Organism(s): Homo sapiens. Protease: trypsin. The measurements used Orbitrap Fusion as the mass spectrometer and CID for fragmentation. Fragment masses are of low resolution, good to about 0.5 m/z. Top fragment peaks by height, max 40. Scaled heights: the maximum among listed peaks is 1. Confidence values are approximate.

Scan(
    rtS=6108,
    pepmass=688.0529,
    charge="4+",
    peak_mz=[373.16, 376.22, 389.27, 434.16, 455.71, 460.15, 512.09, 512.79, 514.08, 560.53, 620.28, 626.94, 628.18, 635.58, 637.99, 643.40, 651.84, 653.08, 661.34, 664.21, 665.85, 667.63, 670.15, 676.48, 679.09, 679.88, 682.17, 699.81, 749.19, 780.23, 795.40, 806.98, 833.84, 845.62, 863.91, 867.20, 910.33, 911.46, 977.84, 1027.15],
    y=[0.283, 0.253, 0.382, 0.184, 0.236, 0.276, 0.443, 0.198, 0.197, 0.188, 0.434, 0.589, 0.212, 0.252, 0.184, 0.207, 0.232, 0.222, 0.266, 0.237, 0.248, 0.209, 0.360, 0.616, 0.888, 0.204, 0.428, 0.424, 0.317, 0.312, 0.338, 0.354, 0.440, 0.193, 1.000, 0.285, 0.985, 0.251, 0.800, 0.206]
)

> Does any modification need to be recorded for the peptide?
Yes; a TMT 6/10/11-plex tag on the N-terminus, carbamidomethylation on C14, carbamidomethylation on C16 and carbamidomethylation on C17.

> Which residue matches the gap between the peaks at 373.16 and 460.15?
Delta = 86.99; match: serine (S) (residue mass 87.03).

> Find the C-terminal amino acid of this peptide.
Arginine, i.e. R.

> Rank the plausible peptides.
(+229.16)-AMYSIDINDVQDQC(+57.02)SC(+57.02)C(+57.02)SPTR
ID confidence: firm, 99%

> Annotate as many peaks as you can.
y3 373.16, y7++ 434.16, y4 460.15, y8++ 514.08, y5 620.28, y10++ 635.58, b4-H2O 664.21, b10++ 676.48, b4 682.17, y11++ 699.81, y12++ 749.19, y6 780.23, b5 795.40, y13++ 806.98, y14++ 863.91, y7 867.20, b6 910.33, b6 isotope 911.46, y16++ 977.84, y8 1027.15

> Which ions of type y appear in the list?
y3, y4, y5, y6, y7, y8, y10, y11, y12, y13, y14 and y16.

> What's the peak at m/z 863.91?
Ion y14++ is the peak at m/z 863.91: the last 14 residues (NDVQDQCSCCSPTR), charge 2+.

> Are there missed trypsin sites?
It has none.